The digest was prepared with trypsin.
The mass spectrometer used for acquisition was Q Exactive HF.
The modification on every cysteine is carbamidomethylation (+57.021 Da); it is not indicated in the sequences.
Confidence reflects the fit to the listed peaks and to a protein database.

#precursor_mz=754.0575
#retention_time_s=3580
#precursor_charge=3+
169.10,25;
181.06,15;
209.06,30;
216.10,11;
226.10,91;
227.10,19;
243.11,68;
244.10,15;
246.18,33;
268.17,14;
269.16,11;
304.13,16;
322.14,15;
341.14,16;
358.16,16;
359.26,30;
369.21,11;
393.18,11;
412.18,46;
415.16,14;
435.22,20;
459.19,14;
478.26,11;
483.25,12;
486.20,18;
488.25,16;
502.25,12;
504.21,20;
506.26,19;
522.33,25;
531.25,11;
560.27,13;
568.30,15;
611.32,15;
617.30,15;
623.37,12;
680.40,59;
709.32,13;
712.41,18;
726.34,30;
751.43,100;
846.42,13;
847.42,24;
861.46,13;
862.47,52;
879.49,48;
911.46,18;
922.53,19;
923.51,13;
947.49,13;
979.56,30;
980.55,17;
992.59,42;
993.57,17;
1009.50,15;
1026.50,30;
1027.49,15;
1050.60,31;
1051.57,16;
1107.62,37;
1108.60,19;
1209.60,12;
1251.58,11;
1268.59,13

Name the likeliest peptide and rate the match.
NQGDKPGLTNQDLQAGTYLVK (secure)

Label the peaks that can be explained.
{"243.11": "b2+", "246.18": "y2+", "268.17": "internal-PGL", "304.13": "internal-GTY-H2O", "322.14": "internal-GTY", "393.18": "internal-AGTY", "415.16": "b4+", "435.22": "internal-GTYL", "483.25": "internal-PGLTN", "522.33": "y4+", "611.32": "internal-PGLTNQ", "623.37": "y5+", "680.40": "y6+", "751.43": "y7+", "862.47": "y8-NH3+", "879.49": "y8+", "911.46": "b9+", "923.51": "y17++", "992.59": "y9+", "1107.62": "y10+", "1251.58": "b12-NH3+", "1268.59": "b12+"}

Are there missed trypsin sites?
Zero missed sites.

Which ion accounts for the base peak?
The ion at m/z 751.43 is y7+, corresponding to the last 7 residues (AGTYLVK), charge 1+.

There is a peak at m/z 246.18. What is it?
Assignment for m/z 246.18: y2+, i.e. the last 2 residues (VK), charge 1+.

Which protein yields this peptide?
Capsular polysaccharide biosynthesis protein CpsC (cpsC, Q97SJ6), residues 60 to 80.